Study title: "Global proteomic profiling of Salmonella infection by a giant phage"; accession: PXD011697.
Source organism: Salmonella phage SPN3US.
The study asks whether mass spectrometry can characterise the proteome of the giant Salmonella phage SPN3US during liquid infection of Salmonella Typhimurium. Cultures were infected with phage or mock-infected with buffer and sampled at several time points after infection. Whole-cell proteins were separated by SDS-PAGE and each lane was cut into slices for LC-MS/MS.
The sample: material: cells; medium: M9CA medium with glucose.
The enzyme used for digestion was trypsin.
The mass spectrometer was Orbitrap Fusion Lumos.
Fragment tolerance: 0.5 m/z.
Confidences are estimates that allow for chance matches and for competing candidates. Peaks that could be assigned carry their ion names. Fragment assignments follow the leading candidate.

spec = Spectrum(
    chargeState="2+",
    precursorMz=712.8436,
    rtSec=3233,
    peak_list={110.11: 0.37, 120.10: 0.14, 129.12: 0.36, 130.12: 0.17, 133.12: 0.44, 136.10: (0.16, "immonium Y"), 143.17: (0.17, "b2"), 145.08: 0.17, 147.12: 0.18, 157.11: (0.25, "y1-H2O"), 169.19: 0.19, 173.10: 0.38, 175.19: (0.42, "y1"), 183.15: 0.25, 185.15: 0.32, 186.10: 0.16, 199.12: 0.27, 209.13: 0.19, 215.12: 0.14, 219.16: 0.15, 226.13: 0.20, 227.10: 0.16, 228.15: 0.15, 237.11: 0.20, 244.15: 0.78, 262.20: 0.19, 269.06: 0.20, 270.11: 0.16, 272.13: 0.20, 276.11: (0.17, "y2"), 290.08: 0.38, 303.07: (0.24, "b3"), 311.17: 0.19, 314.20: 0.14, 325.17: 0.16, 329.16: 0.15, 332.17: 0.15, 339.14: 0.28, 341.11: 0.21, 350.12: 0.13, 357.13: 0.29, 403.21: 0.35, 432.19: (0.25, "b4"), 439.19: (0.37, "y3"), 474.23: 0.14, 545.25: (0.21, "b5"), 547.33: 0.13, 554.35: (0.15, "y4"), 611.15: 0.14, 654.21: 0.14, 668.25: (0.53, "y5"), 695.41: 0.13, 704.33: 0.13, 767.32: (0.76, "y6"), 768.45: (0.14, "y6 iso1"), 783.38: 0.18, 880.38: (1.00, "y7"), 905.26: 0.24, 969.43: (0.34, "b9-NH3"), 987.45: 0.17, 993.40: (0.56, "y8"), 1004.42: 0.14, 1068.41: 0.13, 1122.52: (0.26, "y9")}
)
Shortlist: {"AAC(+57.02)ELLVNDYTR": "99%"}
Monoisotopic mass: 1423.6766 Da | Error: -2.7 ppm